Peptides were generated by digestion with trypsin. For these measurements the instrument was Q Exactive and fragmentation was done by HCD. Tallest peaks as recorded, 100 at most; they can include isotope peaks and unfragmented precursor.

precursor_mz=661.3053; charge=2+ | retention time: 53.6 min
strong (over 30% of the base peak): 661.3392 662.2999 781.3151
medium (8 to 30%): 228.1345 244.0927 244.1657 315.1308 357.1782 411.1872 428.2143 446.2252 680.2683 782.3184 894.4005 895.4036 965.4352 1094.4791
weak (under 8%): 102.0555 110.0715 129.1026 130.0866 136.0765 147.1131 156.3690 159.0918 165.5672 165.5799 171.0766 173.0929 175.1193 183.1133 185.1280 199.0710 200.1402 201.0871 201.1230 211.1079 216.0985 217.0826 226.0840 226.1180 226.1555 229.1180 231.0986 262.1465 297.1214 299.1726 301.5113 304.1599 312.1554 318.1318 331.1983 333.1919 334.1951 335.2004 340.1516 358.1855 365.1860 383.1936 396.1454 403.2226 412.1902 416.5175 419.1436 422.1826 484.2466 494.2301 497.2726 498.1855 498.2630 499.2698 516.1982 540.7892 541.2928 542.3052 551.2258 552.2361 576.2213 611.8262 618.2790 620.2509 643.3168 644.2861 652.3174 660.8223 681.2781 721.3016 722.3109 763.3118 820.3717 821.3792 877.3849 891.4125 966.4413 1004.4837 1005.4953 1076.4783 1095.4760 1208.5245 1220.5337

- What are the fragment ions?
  {"102.06": "Imm-E", "173.09": "int. EA-CO", "175.12": "y1", "185.13": "int. AI", "200.14": "a2", "201.09": "int. EA", "211.11": "b2-NH3", "216.10": "int. NE-CO", "226.08": "int. NE-H2O", "228.13": "b2", "231.10": "int. TE", "244.09": "int. NE", "297.12": "int. NEA-H2O", "315.13": "int. NEA", "340.15": "b3-NH3", "357.18": "b3", "411.19": "b4-NH3", "412.19": "b4-NH3 isotope", "422.18": "y3", "428.21": "b4", "551.23": "y4", "680.27": "y5", "763.31": "y6-H2O", "781.32": "y6", "782.32": "y6 isotope", "894.40": "y7", "895.40": "y7 isotope", "965.44": "y8", "966.44": "y8 isotope", "1076.48": "y9-H2O", "1094.48": "y9", "1095.48": "y9 isotope", "1208.52": "y10"}

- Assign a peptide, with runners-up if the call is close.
  LNEAITEEC(+57.02)SR - 99%